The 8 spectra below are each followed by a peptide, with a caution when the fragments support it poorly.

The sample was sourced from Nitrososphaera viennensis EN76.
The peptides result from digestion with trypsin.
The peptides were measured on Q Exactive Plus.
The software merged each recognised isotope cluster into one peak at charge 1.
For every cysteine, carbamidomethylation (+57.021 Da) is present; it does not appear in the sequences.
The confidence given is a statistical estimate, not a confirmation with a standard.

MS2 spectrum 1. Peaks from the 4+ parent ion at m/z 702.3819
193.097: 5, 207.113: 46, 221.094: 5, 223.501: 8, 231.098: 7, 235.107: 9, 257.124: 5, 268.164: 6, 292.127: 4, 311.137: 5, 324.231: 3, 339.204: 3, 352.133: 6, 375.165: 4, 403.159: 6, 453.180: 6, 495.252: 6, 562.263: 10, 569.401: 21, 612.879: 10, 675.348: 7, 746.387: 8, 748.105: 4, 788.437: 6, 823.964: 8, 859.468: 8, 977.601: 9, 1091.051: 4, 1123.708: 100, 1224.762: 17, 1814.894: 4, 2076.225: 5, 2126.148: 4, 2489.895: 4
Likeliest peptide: SFQQALALATEAGYMTPETVKPLLVK
Match probability: 0.90
Close rivals: none
Peak identities:
| m/z | ion |
|---|---|
| 193.097 | int(GY-CO) |
| 207.113 | a2 |
| 221.094 | int(GY) |
| 231.098 | int(TE) |
| 235.107 | b2 |
| 257.124 | int(QQ) |
| 292.127 | int(AGY) |
| 324.231 | int(PLL) |
| 352.133 | int(GYM) |
| 453.180 | int(GYMT) |
| 562.263 | b5 |
| 569.401 | y5 |
| 612.879 | y11(2+) |
| 675.348 | b6 |
| 746.387 | b7 |
| 788.437 | y14(2+) |
| 823.964 | y15(2+) |
| 859.468 | b8 |
| 1123.708 | y10 |
| 1224.762 | y11 |

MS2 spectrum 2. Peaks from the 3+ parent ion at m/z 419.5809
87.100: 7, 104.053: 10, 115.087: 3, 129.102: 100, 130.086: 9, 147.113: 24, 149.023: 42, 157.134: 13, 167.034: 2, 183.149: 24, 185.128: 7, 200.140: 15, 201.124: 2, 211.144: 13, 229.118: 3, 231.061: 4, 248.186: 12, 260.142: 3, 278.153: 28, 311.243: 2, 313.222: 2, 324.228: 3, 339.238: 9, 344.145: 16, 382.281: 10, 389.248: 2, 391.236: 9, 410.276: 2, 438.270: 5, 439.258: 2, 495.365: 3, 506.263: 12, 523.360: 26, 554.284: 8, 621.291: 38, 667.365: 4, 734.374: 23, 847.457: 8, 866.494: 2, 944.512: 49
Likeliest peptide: LAKPIIDDIMK
Match probability: 0.99
Close rivals: none
Peak identities:
| m/z | ion |
|---|---|
| 104.053 | immonium M |
| 129.102 | y1-H2O |
| 130.086 | y1-NH3 |
| 147.113 | y1 |
| 157.134 | a2 |
| 183.149 | int(PI-CO) |
| 185.128 | b2 |
| 200.140 | int(AK) |
| 201.124 | int(ID-CO) |
| 211.144 | int(PI) |
| 229.118 | int(ID) |
| 231.061 | int(DD) |
| 260.142 | y2-H2O |
| 278.153 | y2 |
| 313.222 | b3 |
| 324.228 | int(PII) |
| 339.238 | int(KPI) |
| 344.145 | int(IDD) |
| 382.281 | a4 |
| 391.236 | y3 |
| 410.276 | b4 |
| 439.258 | int(PIID) |
| 495.365 | a5 |
| 506.263 | y4 |
| 523.360 | b5 |
| 554.284 | int(PIIDD) |
| 621.291 | y5 |
| 667.365 | int(PIIDDI) |
| 734.374 | y6 |
| 847.457 | y7 |
| 866.494 | b8 |
| 944.512 | y8 |

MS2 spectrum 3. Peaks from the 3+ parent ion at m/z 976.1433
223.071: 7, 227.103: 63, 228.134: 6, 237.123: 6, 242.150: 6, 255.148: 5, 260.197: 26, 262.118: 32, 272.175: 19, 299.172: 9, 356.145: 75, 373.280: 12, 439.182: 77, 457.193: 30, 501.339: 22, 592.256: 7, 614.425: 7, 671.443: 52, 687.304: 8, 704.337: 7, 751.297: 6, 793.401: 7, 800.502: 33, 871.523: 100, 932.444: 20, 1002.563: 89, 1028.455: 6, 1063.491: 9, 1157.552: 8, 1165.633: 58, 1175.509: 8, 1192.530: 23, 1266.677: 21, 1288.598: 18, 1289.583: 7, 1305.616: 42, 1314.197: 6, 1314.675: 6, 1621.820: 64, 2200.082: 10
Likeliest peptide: FNLSGANLDMELPEETYMAEGLQIIK
Match probability: 0.99
Close rivals: none
Peak identities:
| m/z | ion |
|---|---|
| 227.103 | int(PE) |
| 228.134 | int(NL) |
| 242.150 | int(LQ) |
| 260.197 | y2 |
| 262.118 | b2 |
| 299.172 | int(ANL) |
| 356.145 | int(PEE) |
| 373.280 | y3 |
| 457.193 | int(PEET) |
| 501.339 | y4 |
| 614.425 | y5 |
| 671.443 | y6 |
| 687.304 | b7-NH3 |
| 704.337 | b7 |
| 751.297 | int(PEETYM) |
| 871.523 | y8 |
| 932.444 | b9 |
| 1002.563 | y9 |
| 1063.491 | b10 |
| 1165.633 | y10 |
| 1175.509 | b11-NH3 |
| 1192.530 | b11 |
| 1266.677 | y11 |
| 1288.598 | b12-NH3 |
| 1305.616 | b12 |
| 1621.820 | y14 |

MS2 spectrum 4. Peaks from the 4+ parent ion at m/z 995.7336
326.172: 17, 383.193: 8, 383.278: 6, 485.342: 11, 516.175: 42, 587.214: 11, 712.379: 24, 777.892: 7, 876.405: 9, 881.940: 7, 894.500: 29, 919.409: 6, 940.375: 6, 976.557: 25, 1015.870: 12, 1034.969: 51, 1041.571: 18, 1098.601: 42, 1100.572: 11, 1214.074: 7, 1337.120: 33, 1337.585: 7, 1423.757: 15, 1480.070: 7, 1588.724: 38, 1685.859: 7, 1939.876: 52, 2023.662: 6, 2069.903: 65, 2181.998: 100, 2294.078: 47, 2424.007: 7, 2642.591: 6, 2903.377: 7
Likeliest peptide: LLRPADLDFGPIDMMIIESTYSQNEQTPREQSER
Match probability: 0.90
Close rivals: none
Peak identities:
| m/z | ion |
|---|---|
| 326.172 | int(PID) |
| 383.193 | int(GPID) |
| 383.278 | b3 |
| 712.379 | b13(2+) |
| 777.892 | b14(2+) |
| 876.405 | y14(2+) |
| 894.500 | b8 |
| 1034.969 | y17(2+) |
| 1041.571 | b9 |
| 1098.601 | b10 |
| 1423.757 | b13 |
| 1588.724 | y13 |
| 1685.859 | b15 |
| 1939.876 | y16 |
| 2181.998 | y18 |

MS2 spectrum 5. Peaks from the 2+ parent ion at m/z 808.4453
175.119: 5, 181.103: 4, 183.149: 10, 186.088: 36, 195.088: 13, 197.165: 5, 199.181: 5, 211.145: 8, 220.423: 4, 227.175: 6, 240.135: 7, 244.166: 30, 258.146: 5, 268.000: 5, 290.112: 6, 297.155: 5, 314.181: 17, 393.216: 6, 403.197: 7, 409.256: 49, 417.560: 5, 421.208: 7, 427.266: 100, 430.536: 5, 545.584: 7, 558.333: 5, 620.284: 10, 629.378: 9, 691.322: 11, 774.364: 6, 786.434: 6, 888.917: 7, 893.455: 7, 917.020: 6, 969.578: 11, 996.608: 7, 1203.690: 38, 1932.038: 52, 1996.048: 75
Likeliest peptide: HGYYVAPTIVTGLPK
Match probability: 0.90
Close rivals: none
Peak identities:
| m/z | ion |
|---|---|
| 195.088 | b2 |
| 244.166 | y2 |
| 620.284 | b5 |
| 691.322 | b6 |
| 996.608 | y10 |

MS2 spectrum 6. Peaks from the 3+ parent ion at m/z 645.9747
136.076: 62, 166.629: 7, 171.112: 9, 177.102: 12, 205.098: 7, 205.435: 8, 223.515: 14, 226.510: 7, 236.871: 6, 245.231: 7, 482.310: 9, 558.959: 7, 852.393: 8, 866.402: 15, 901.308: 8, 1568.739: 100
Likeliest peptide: LGGSTADKAGFREYDYVS
Match probability: 0.60
Close rivals: anything else (confidence 0.40)
Peak identities:
| m/z | ion |
|---|---|
| 136.076 | immonium Y |
| 171.112 | b2 |
| 177.102 | int(GF-CO) |
| 205.098 | int(GF) |
| 866.402 | b16(2+) |
| 1568.739 | b15 |

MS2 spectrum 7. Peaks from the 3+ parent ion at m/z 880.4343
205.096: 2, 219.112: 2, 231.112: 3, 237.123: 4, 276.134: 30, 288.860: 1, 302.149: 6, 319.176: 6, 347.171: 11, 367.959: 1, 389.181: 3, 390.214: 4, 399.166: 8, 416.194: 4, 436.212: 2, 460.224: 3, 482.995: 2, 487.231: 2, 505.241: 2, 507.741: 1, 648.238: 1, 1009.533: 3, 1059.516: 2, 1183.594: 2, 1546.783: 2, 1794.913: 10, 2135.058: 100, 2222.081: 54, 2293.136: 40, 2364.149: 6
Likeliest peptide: AGFAASPQDAMQALRDFAIELSSSR
Match probability: 0.90
Close rivals: none
Peak identities:
| m/z | ion |
|---|---|
| 205.096 | int(GF) |
| 219.112 | int(FA) |
| 276.134 | b3 |
| 319.176 | a4 |
| 347.171 | b4 |
| 436.212 | y4 |
| 487.231 | b6-H2O |
| 505.241 | b6 |
| 1009.533 | y9 |
| 1059.516 | y19-NH3(2+) |
| 1794.913 | y16 |
| 2135.058 | y19 |
| 2222.081 | y20 |
| 2293.136 | y21 |
| 2364.149 | y22 |

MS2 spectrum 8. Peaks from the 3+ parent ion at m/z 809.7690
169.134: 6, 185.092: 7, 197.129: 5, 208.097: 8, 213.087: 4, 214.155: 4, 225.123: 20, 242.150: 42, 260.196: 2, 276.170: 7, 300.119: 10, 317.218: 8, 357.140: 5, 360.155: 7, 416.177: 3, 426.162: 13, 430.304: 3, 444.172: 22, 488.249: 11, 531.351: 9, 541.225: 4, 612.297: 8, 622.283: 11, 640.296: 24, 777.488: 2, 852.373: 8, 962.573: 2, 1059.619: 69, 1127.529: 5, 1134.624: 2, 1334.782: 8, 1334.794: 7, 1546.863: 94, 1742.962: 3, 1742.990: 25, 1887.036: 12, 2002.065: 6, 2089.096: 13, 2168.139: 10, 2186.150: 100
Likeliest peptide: IQPSDGSPVPDFKPGQFVTLGLK
Match probability: 0.99
Close rivals: none
Peak identities:
| m/z | ion |
|---|---|
| 169.134 | int(PV-CO) |
| 185.092 | int(PS) |
| 197.129 | int(PV) |
| 213.087 | int(PD) |
| 214.155 | a2 |
| 225.123 | b2-NH3 |
| 242.150 | b2 |
| 260.196 | y2 |
| 276.170 | int(FK) |
| 300.119 | int(PSD) |
| 317.218 | y3 |
| 357.140 | int(PSDG) |
| 360.155 | int(PDF) |
| 430.304 | y4 |
| 444.172 | int(PSDGS) |
| 488.249 | int(PDFK) |
| 531.351 | y5 |
| 541.225 | int(PSDGSP) |
| 777.488 | y7 |
| 962.573 | y9 |
| 1059.619 | y10 |
| 1334.782 | y12 |
| 1546.863 | y14 |
| 1742.990 | y16 |
| 1887.036 | y18 |
| 2002.065 | y19 |
| 2089.096 | y20 |
| 2186.150 | y21 |